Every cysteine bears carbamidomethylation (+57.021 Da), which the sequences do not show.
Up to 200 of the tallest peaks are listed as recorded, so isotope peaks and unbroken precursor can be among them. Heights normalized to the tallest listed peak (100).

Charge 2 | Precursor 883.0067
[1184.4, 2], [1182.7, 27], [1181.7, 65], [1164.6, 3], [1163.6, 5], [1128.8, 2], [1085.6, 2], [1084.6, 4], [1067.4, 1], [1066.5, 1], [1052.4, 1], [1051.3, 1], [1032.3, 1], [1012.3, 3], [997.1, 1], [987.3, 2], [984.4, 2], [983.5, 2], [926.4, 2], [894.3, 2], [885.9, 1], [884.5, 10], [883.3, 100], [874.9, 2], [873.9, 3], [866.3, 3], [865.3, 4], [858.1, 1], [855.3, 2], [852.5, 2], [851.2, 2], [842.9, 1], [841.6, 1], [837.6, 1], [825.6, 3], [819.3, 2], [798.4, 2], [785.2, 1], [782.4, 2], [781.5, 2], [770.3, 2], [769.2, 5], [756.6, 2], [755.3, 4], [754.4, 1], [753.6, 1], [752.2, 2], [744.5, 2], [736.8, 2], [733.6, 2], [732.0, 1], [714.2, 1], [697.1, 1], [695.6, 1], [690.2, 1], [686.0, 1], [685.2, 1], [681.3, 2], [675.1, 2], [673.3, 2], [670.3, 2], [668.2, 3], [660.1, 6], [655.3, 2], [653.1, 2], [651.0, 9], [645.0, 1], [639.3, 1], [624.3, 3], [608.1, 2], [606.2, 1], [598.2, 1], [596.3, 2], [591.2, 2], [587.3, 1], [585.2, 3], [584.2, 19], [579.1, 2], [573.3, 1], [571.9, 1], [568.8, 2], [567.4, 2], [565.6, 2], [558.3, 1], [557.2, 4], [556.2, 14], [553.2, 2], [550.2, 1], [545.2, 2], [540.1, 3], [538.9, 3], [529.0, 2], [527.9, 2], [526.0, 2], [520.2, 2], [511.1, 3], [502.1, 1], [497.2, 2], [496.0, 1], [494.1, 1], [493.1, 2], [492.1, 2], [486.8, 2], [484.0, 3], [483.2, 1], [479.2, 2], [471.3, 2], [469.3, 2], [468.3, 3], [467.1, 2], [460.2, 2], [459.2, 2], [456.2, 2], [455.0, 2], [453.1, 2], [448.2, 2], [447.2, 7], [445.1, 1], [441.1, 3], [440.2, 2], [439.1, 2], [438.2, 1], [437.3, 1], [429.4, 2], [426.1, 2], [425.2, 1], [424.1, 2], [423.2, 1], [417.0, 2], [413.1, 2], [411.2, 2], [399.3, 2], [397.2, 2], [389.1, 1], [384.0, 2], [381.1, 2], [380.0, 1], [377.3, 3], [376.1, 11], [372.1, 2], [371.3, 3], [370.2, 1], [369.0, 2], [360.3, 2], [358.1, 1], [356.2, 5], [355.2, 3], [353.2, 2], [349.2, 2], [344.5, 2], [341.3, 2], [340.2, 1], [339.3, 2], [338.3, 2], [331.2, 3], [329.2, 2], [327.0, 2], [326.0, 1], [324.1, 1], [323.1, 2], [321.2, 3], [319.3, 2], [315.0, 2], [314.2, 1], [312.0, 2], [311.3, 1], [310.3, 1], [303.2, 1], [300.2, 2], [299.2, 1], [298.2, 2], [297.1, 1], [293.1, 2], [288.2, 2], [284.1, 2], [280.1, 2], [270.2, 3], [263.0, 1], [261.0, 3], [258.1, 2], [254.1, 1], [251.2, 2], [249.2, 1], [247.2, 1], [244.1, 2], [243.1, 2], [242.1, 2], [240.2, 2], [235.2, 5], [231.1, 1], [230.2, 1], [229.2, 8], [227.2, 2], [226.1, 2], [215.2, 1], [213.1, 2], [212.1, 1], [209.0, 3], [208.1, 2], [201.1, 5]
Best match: DIFAHPTVEGLALIIR - 0.99
Chemical formula: C82H133N21O22
Mass error: +3.1 ppm
Share of listed intensity explained: 30%
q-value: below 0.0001
Protein: Plipastatin synthase subunit D (ppsD, P94459)
Residues: 1023-1038
Taxon: Bacillus subtilis
Order not shown by the fragments: D1-I2, T7-I14, I15-R16
Assignments: 201.1: a2, 229.2: b2, 288.2: y2, 358.1: b3-H2O, 376.1: b3, 377.3: b3 isotope, 447.2: b4, 448.2: b4 isotope, 556.2: a5, 584.2: b5, 651.0: y12-H2O 2+, 660.1: y12 2+, 681.3: b6, 1084.6: y10, 1085.6: y10 isotope, 1163.6: y11-H2O, 1181.7: y11, 1182.7: y11 isotope

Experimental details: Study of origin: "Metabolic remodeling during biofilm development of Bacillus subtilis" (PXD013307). Source species: Bacillus subtilis subsp. subtilis NCIB 3610 = ATCC 6051 = DSM 10. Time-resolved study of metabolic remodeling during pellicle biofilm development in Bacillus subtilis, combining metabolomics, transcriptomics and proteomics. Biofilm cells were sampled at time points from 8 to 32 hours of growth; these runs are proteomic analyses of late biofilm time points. Conditions of this sample: strain: NCIB 3610; material: pellicle biofilm cells; time: 32 h. Digestion protease: trypsin. Fragmentation mode: HCD. Fragment tolerance: 0.5 m/z.